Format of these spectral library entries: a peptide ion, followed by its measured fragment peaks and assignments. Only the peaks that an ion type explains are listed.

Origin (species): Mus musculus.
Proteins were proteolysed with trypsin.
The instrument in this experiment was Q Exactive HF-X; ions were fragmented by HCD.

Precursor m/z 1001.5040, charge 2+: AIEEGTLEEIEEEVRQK
> 157.1336 84 <a2>
> 185.1285 71 <b2>
> 241.0808 11 <int EE-H2O>
> 243.1333 12 <int IE>
> 259.0923 26 <int EE>
> 314.1707 37 <b3>
> 316.1135 14 <int EEG>
> 431.2728 41 <y3>
> 443.2136 17 <b4>
> 530.3417 34 <y4>
> 583.2715 34 <b6-H2O>
> 601.2820 28 <b6>
> 659.3890 29 <y5>
> 696.3558 27 <b7-H2O>
> 714.3685 14 <b7>
> 771.3942 12 <y6-NH3>
> 780.3970 35 <y13^2>
> 788.4333 40 <y6>
> 835.9153 11 <y14-H2O^2>
> 843.4108 13 <b8>
> 844.9199 34 <y14^2>
> 900.4375 31 <y7-NH3>
> 909.4417 53 <y15^2>
> 917.4680 78 <y7>
> 992.4965 43 <prec-H2O^2>
> 1030.5536 60 <y8>
> 1142.5670 11 <y9-NH3>
> 1159.5931 70 <y9>
> 1270.6215 14 <y10-H2O>
> 1271.6127 15 <y10-NH3>
> 1288.6372 100 <y10>
> 1401.7231 54 <y11>
> 1502.7692 23 <y12>
> 1559.7914 48 <y13>
> 1688.8344 22 <y14>
> 1817.8759 15 <y15>
Confidence in the match: very high, 99%

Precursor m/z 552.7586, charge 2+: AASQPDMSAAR
> 84.0450 4 <Imm-Q-NH3>
> 101.0715 12 <Imm-Q>
> 115.0870 21 <a2>
> 143.0816 41 <b2>
> 212.1032 6 <b3-H2O>
> 216.0982 31 <int SQ>
> 229.1299 16 <y2-NH3>
> 230.1129 7 <b3>
> 317.1938 2 <y3>
> 340.1609 8 <b4-H2O>
> 358.1721 2 <b4>
> 374.1765 16 <y7^2>
> 404.2256 7 <y4>
> 429.2003 8 <y8-H2O^2>
> 535.2651 19 <y5>
> 650.2908 7 <y6>
> 729.3356 2 <y7-H2O>
> 730.3208 2 <y7-NH3>
> 747.3456 100 <y7>
> 858.3782 4 <y8-NH3>
> 875.4039 3 <y8>
> 962.4361 6 <y9>
Confidence in the match: very high, 99%

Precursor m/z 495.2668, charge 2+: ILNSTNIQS
> 84.0449 12 <Imm-Q-NH3>
> 86.0969 100 <Imm-L/I>
> 101.0713 19 <Imm-Q>
> 199.1803 18 <a2>
> 216.0978 14 <y2-H2O>
> 217.0813 9 <y2-NH3>
> 227.1753 8 <b2>
> 234.1078 6 <y2>
> 329.1808 5 <y3-H2O>
> 341.2194 4 <b3>
> 417.1740 2 <int NSTN>
> 428.2512 2 <b4>
> 511.2921 2 <b5-H2O>
> 625.3309 5 <b6-H2O>
> 626.3206 5 <b6-NH3>
> 643.3417 6 <b6>
Confidence in the match: very high, 99%

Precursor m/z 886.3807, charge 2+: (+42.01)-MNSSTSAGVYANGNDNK
> 129.1023 28 <y1-H2O>
> 136.0757 37 <Imm-Y>
> 146.0633 19 <a1>
> 174.0585 46 <b1>
> 184.0716 20 <int NS-H2O>
> 202.0821 22 <int NS>
> 261.1554 23 <y2>
> 288.1013 76 <b2>
> 347.1380 26 <a3>
> 357.1216 46 <b3-H2O>
> 375.1328 68 <b3>
> 444.1543 69 <b4-H2O>
> 462.1648 21 <b4>
> 490.2264 14 <y4>
> 545.2015 50 <b5-H2O>
> 547.2491 43 <y5>
> 632.2327 27 <b6-H2O>
> 644.2629 14 <y6-NH3>
> 661.2894 54 <y6>
> 703.2700 22 <b7-H2O>
> 732.3279 58 <y7>
> 895.3893 100 <y8>
> 994.4553 17 <y9>
> 1034.4552 12 <y10-NH3>
> 1051.4789 91 <y10>
> 1122.5166 34 <y11>
> 1209.5470 40 <y12>
> 1310.5992 22 <y13>
Confidence in the match: very high, 99%